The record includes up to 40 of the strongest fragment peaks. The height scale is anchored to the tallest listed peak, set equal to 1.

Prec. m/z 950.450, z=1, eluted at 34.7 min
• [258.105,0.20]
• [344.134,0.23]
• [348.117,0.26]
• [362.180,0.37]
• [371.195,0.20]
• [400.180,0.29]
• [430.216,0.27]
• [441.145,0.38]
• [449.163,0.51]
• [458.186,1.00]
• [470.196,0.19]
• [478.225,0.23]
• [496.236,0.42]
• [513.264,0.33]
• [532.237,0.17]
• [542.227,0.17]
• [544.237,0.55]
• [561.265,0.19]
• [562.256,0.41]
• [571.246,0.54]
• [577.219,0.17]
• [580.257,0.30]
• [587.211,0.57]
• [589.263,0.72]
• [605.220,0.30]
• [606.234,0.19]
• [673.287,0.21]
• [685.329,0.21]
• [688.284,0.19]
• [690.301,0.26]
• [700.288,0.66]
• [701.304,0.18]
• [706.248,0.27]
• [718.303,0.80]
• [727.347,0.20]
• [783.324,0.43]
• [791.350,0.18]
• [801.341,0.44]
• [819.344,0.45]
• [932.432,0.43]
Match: GEALSMETL [98%]
Modified residues: none; Formula: C39H67N9O16S; Theoretical neutral mass: 949.4426 Da; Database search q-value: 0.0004; Source protein: Stabilin-1 (STAB1, Q9NY15); Observed mass: 949.443 Da
Marked peaks:
258.11: b3
348.12: internal-SME
362.18: y3
371.20: b4
449.16: internal-SMET
561.27: a6
562.26: y5-H2O
571.25: b6-H2O
580.26: y5
589.26: b6
690.30: a7
700.29: b7-H2O
718.30: b7
791.35: a8
801.34: b8-H2O
819.34: b8
932.43: precursor-H2O

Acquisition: The sample is from Homo sapiens. Sample details: material: pleural effusion cells; clinical group: epithelioid malignant pleural mesothelioma; extract: HLA class I peptides (W6/32 immunoprecipitation). The peptides were not produced by a protease digestion step. Recorded on Bruker Daltonics timsTOF series.